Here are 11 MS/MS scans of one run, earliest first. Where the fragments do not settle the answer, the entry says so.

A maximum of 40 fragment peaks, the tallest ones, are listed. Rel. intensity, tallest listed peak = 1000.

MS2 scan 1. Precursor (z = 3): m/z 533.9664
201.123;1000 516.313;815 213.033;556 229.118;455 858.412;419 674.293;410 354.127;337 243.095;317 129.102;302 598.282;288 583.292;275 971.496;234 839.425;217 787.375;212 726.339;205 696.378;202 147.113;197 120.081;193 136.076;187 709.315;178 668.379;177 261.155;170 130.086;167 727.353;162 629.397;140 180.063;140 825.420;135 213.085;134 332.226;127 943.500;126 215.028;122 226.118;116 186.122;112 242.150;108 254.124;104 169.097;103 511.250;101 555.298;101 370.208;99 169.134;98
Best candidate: RVC(cam)EEIAIIPSK(cam)K
Chance of being right: 90%
Theoretical neutral mass: 1598.8814 Da | From protein: Small ribosomal subunit protein eS17 (RPS17, P08708) | Species: Homo sapiens
Peaks accounted for:
201.123;1000 [none] 516.313;815 [y4] 213.033;556 [none] 229.118;455 [none] 858.412;419 [b7] 674.293;410 [b5] 354.127;337 [none] 243.095;317 [none] 129.102;302 [y1-H2O] 598.282;288 [none] 583.292;275 [none] 971.496;234 [b8] 839.425;217 [none] 787.375;212 [b6] 726.339;205 [none] 696.378;202 [none] 147.113;197 [y1] 120.081;193 [b2-NH3^2+] 136.076;187 [none] 709.315;178 [none] 668.379;177 [none] 261.155;170 [none] 130.086;167 [y1-NH3] 727.353;162 [none] 629.397;140 [y5] 180.063;140 [none] 825.420;135 [none] 213.085;134 [none] 332.226;127 [y2] 943.500;126 [a8] 215.028;122 [none] 226.118;116 [none] 186.122;112 [none] 242.150;108 [none] 254.124;104 [none] 169.097;103 [none] 511.250;101 [none] 555.298;101 [none] 370.208;99 [internal PSK(cam)] 169.134;98 [none]

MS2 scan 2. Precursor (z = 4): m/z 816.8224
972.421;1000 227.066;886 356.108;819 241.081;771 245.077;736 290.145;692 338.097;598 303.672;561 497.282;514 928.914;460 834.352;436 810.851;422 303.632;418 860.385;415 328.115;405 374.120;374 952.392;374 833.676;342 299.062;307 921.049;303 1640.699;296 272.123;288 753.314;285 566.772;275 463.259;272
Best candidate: EDEEDEEDDDVSHVDEEDC(cam)LGVQREDR as its M+1 isotope
Chance of being right: 90%
Theoretical neutral mass: 3262.2600 Da | From protein: Peroxisomal membrane protein PEX14 (PEX14, O75381) | Species: Homo sapiens
Peaks accounted for:
972.421;1000 [y16^2+] 227.066;886 [b2-H2O] 356.108;819 [b3-H2O] 241.081;771 [none] 245.077;736 [b2] 290.145;692 [y2] 338.097;598 [none] 303.672;561 [none] 497.282;514 [none] 928.914;460 [y15^2+] 834.352;436 [none] 810.851;422 [y13^2+] 303.632;418 [none] 860.385;415 [y14^2+] 328.115;405 [none] 374.120;374 [b3] 952.392;374 [none] 833.676;342 [none] 299.062;307 [none] 921.049;303 [y23^3+] 1640.699;296 [none] 272.123;288 [none] 753.314;285 [none] 566.772;275 [none] 463.259;272 [none]

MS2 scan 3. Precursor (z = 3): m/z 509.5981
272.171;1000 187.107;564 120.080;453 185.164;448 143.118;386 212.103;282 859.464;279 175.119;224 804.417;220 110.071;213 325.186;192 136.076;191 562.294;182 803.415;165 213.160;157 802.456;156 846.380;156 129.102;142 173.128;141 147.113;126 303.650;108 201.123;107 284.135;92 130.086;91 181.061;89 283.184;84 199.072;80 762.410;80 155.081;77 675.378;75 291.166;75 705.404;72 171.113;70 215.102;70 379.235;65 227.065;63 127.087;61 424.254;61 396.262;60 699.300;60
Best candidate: EDPNLVPSISNK(cm)R
Chance of being right: 40%
Peaks accounted for:
272.171;1000 [none] 187.107;564 [none] 120.080;453 [none] 185.164;448 [none] 143.118;386 [none] 212.103;282 [none] 859.464;279 [y7] 175.119;224 [y1] 804.417;220 [none] 110.071;213 [none] 325.186;192 [none] 136.076;191 [none] 562.294;182 [y4] 803.415;165 [none] 213.160;157 [none] 802.456;156 [none] 846.380;156 [none] 129.102;142 [none] 173.128;141 [none] 147.113;126 [none] 303.650;108 [none] 201.123;107 [none] 284.135;92 [none] 130.086;91 [none] 181.061;89 [none] 283.184;84 [none] 199.072;80 [none] 762.410;80 [y6] 155.081;77 [none] 675.378;75 [y5] 291.166;75 [none] 705.404;72 [none] 171.113;70 [none] 215.102;70 [none] 379.235;65 [none] 227.065;63 [b2-H2O] 127.087;61 [none] 424.254;61 [none] 396.262;60 [none] 699.300;60 [none]

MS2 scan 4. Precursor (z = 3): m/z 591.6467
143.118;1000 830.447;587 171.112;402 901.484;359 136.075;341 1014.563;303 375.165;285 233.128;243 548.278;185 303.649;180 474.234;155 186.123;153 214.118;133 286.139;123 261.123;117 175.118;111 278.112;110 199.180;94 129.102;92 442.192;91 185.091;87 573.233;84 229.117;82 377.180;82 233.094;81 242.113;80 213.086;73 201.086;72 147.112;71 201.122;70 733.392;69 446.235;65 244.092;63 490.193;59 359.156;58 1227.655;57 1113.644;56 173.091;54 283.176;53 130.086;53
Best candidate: GLDPYNVLAPK(cam)GASGTR
Chance of being right: 75%
Peaks accounted for:
143.118;1000 [a2] 830.447;587 [y8] 171.112;402 [b2] 901.484;359 [y9] 136.075;341 [Y immonium] 1014.563;303 [y10] 375.165;285 [internal PYN] 233.128;243 [internal PY-CO] 548.278;185 [y6] 303.649;180 [none] 474.234;155 [y5-NH3] 186.123;153 [internal NV-CO] 214.118;133 [internal NV] 286.139;123 [b3] 261.123;117 [internal PY] 175.118;111 [y1] 278.112;110 [internal YN] 199.180;94 [none] 129.102;92 [none] 442.192;91 [none] 185.091;87 [internal DP-CO] 573.233;84 [none] 229.117;82 [internal LD] 377.180;82 [internal YNV] 233.094;81 [none] 242.113;80 [none] 213.086;73 [internal DP] 201.086;72 [none] 147.112;71 [none] 201.122;70 [internal LD-CO] 733.392;69 [y7] 446.235;65 [none] 244.092;63 [none] 490.193;59 [internal DPYN] 359.156;58 [none] 1227.655;57 [none] 1113.644;56 [y11] 173.091;54 [none] 283.176;53 [internal PK(cam)] 130.086;53 [none]

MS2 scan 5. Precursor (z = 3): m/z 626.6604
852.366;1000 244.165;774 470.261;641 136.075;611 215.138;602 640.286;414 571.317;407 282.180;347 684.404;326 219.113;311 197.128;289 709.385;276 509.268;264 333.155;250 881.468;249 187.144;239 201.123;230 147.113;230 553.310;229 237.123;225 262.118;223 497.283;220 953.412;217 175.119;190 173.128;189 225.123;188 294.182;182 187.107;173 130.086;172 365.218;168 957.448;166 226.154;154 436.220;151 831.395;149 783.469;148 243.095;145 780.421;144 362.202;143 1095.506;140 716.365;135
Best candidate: K(cam)GINTLVTYDM(ox)VPEPK
Chance of being right: 55%
Runners-up: (cam)-KGINTLVTYDM(ox)VPEPK 15%
Too few site-determining ions to place the modification firmly.
Peaks accounted for for the leading candidate:
852.366;1000 [none] 244.165;774 [y2] 470.261;641 [y4] 136.075;611 [Y immonium] 215.138;602 [none] 640.286;414 [none] 571.317;407 [b5] 282.180;347 [none] 684.404;326 [b6] 219.113;311 [none] 197.128;289 [none] 709.385;276 [none] 509.268;264 [none] 333.155;250 [none] 881.468;249 [none] 187.144;239 [none] 201.123;230 [none] 147.113;230 [y1] 553.310;229 [b5-H2O] 237.123;225 [none] 262.118;223 [none] 497.283;220 [none] 953.412;217 [none] 175.119;190 [none] 173.128;189 [none] 225.123;188 [none] 294.182;182 [none] 187.107;173 [y3^2+] 130.086;172 [y1-NH3] 365.218;168 [none] 957.448;166 [none] 226.154;154 [y2-H2O] 436.220;151 [none] 831.395;149 [y7] 783.469;148 [b7] 243.095;145 [none] 780.421;144 [none] 362.202;143 [none] 1095.506;140 [y9] 716.365;135 [y6]

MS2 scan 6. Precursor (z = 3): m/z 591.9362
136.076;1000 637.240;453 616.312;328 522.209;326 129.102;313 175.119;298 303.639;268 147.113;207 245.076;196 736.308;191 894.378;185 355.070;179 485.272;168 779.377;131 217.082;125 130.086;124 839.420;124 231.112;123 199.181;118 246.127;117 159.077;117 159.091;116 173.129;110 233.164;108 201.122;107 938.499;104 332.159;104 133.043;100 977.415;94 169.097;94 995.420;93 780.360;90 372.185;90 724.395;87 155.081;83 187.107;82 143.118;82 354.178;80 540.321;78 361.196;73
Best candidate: no reliable match

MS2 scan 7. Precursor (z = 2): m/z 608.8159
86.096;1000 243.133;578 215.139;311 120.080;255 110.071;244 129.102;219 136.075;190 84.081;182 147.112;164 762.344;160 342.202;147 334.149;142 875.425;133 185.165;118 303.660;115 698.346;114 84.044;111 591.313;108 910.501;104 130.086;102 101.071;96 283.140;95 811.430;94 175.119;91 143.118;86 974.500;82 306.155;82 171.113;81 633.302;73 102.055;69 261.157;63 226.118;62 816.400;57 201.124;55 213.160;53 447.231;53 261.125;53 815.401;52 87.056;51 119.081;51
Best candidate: IEVIEIM(ox)TD(-h2o)R
Chance of being right: 70%
Runners-up: IEVIEIM(ox)T(-h2o)DR 20%
Too few site-determining ions to place the modification firmly.
Peaks accounted for for the leading candidate:
86.096;1000 [L/I immonium] 243.133;578 [b2] 215.139;311 [a2] 120.080;255 [none] 110.071;244 [none] 129.102;219 [none] 136.075;190 [none] 84.081;182 [none] 147.112;164 [none] 762.344;160 [y6] 342.202;147 [b3] 334.149;142 [none] 875.425;133 [y7] 185.165;118 [internal VI-CO] 303.660;115 [none] 698.346;114 [y6-CH4SO] 84.044;111 [E-H2O immonium] 591.313;108 [none] 910.501;104 [y8-CH4SO] 130.086;102 [none] 101.071;96 [none] 283.140;95 [none] 811.430;94 [y7-CH4SO] 175.119;91 [y1] 143.118;86 [none] 974.500;82 [y8] 306.155;82 [none] 171.113;81 [none] 633.302;73 [y5] 102.055;69 [E immonium] 261.157;63 [none] 226.118;62 [none] 816.400;57 [none] 201.124;55 [none] 213.160;53 [internal VI] 447.231;53 [none] 261.125;53 [internal IM(ox)] 815.401;52 [none] 87.056;51 [none] 119.081;51 [none]

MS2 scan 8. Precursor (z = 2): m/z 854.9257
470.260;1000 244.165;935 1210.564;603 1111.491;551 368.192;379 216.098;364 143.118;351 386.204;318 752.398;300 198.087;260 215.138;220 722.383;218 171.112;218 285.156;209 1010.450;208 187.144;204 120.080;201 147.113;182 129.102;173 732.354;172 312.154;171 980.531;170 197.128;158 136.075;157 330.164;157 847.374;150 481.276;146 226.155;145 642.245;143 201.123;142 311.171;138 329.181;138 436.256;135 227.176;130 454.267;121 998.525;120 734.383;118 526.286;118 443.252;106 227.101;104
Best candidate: GINTLVTYDM(diox)VPEPK
Chance of being right: 90%
Theoretical neutral mass: 1707.8389 Da | From protein: Cytochrome c oxidase subunit 5A, mitochondrial (COX5A, P20674) | Species: Homo sapiens
Peaks accounted for:
470.260;1000 [y4] 244.165;935 [y2] 1210.564;603 [y10] 1111.491;551 [y9] 368.192;379 [b4-H2O] 216.098;364 [internal NT] 143.118;351 [a2] 386.204;318 [b4] 752.398;300 [none] 198.087;260 [internal NT-H2O] 215.138;220 [internal TL] 722.383;218 [none] 171.112;218 [b2] 285.156;209 [b3] 1010.450;208 [y8] 187.144;204 [internal TL-CO] 120.080;201 [none] 147.113;182 [y1] 129.102;173 [y1-H2O] 732.354;172 [y6] 312.154;171 [none] 980.531;170 [none] 197.128;158 [internal VP] 136.075;157 [Y immonium] 330.164;157 [none] 847.374;150 [none] 481.276;146 [b5-H2O] 226.155;145 [y2-H2O] 642.245;143 [none] 201.123;142 [internal VT] 311.171;138 [internal INT-H2O] 329.181;138 [internal INT] 436.256;135 [none] 227.176;130 [none] 454.267;121 [none] 998.525;120 [none] 734.383;118 [none] 526.286;118 [none] 443.252;106 [none] 227.101;104 [internal PE]

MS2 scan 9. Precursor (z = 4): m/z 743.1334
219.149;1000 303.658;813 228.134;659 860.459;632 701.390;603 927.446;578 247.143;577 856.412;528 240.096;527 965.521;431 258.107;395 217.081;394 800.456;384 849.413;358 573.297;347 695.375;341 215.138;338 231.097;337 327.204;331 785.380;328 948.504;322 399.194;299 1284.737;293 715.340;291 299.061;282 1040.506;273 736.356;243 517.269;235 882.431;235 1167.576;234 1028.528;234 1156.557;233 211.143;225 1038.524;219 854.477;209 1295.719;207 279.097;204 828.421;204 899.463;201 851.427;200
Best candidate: TEAQKGAYIELTLQTYQEALSRHSAAS as its M+3 isotope
Chance of being right: 85%
Runners-up: TEAQKGAYIELTLQ(deam)TYQEALSRHSAAS as its M+2 isotope 5%
Deamidation and a 13C precursor both add about 1 Da.
Theoretical neutral mass: 2965.4781 Da | From protein: Small ribosomal subunit protein mS22 (MRPS22, P82650) | Species: Homo sapiens
Peaks accounted for for the leading candidate:
219.149;1000 [none] 303.658;813 [none] 228.134;659 [none] 860.459;632 [none] 701.390;603 [none] 927.446;578 [none] 247.143;577 [none] 856.412;528 [none] 240.096;527 [none] 965.521;431 [none] 258.107;395 [none] 217.081;394 [none] 800.456;384 [none] 849.413;358 [b8] 573.297;347 [none] 695.375;341 [none] 215.138;338 [none] 231.097;337 [b2] 327.204;331 [none] 785.380;328 [none] 948.504;322 [none] 399.194;299 [none] 1284.737;293 [none] 715.340;291 [y7] 299.061;282 [none] 1040.506;273 [none] 736.356;243 [none] 517.269;235 [none] 882.431;235 [y9-NH3] 1167.576;234 [y21-H2O^2+] 1028.528;234 [y10] 1156.557;233 [y11] 211.143;225 [none] 1038.524;219 [none] 854.477;209 [none] 1295.719;207 [none] 279.097;204 [none] 828.421;204 [y8] 899.463;201 [y9] 851.427;200 [none]

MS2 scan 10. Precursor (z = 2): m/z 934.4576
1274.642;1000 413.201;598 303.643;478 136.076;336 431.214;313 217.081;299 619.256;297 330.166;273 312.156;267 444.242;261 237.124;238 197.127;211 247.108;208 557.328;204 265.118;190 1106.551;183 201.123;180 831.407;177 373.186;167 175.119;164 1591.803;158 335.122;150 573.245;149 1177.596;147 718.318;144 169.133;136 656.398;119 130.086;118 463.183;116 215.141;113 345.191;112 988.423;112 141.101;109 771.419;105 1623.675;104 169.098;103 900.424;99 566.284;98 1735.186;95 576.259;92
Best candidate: TDITYPAGFMDVISID(-h2o)K
Chance of being right: 75%
Runners-up: TDITYPAGFMDVIS(-h2o)IDK 15%
Too few site-determining ions to place the modification firmly.
From protein: Small ribosomal subunit protein eS4, X isoform (RPS4X, P62701) | Species: Homo sapiens
Peaks accounted for for the leading candidate:
1274.642;1000 [y12] 413.201;598 [b4-H2O] 303.643;478 [none] 136.076;336 [Y immonium] 431.214;313 [b4] 217.081;299 [b2] 619.256;297 [internal PAGFMD] 330.166;273 [b3] 312.156;267 [b3-H2O] 444.242;261 [y4] 237.124;238 [internal TY-CO] 197.127;211 [none] 247.108;208 [internal TY-H2O] 557.328;204 [y5] 265.118;190 [internal TY] 1106.551;183 [y10] 201.123;180 [internal IS] 831.407;177 [none] 373.186;167 [internal PAGF] 175.119;164 [none] 1591.803;158 [none] 335.122;150 [none] 573.245;149 [none] 1177.596;147 [y11] 718.318;144 [none] 169.133;136 [none] 656.398;119 [y6] 130.086;118 [y1-NH3] 463.183;116 [none] 215.141;113 [none] 345.191;112 [none] 988.423;112 [none] 141.101;109 [internal PA-CO] 771.419;105 [y7] 1623.675;104 [none] 169.098;103 [internal PA] 900.424;99 [none] 566.284;98 [none] 1735.186;95 [none] 576.259;92 [b5-H2O]

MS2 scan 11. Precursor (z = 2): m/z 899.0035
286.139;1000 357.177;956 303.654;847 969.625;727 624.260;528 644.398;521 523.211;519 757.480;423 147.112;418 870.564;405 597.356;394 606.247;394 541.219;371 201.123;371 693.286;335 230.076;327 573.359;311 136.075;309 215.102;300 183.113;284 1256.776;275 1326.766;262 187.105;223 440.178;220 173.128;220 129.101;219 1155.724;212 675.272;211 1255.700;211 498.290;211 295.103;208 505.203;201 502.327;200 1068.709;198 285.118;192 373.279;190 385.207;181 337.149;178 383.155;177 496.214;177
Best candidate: EVGD(-h2o)GTTSVVIIAAELLK
Chance of being right: 50%
Runners-up: EVGDGT(-h2o)TSVVIIAAELLK 35%
Too few site-determining ions to place the modification firmly.
From protein: T-complex protein 1 subunit alpha (TCP1, P17987) | Species: Homo sapiens
Peaks accounted for for the leading candidate:
286.139;1000 [b3] 357.177;956 [none] 303.654;847 [none] 969.625;727 [y9] 624.260;528 [b7-H2O] 644.398;521 [y6] 523.211;519 [b6-H2O] 757.480;423 [y7] 147.112;418 [y1] 870.564;405 [y8] 597.356;394 [none] 606.247;394 [none] 541.219;371 [b6] 201.123;371 [a2] 693.286;335 [none] 230.076;327 [none] 573.359;311 [y5] 136.075;309 [none] 215.102;300 [none] 183.113;284 [none] 1256.776;275 [y12] 1326.766;262 [none] 187.105;223 [internal SV] 440.178;220 [b5] 173.128;220 [none] 129.101;219 [y1-H2O] 1155.724;212 [y11] 675.272;211 [none] 1255.700;211 [none] 498.290;211 [none] 295.103;208 [none] 505.203;201 [none] 502.327;200 [y4] 1068.709;198 [y10] 285.118;192 [none] 373.279;190 [y3] 385.207;181 [internal IAAE] 337.149;178 [none] 383.155;177 [b4] 496.214;177 [none]

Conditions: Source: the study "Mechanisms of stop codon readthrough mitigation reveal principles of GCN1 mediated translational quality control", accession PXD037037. Species in the dataset: Caenorhabditis elegans and Homo sapiens. Digestion: trypsin. Acquisition: HCD on Q Exactive HF.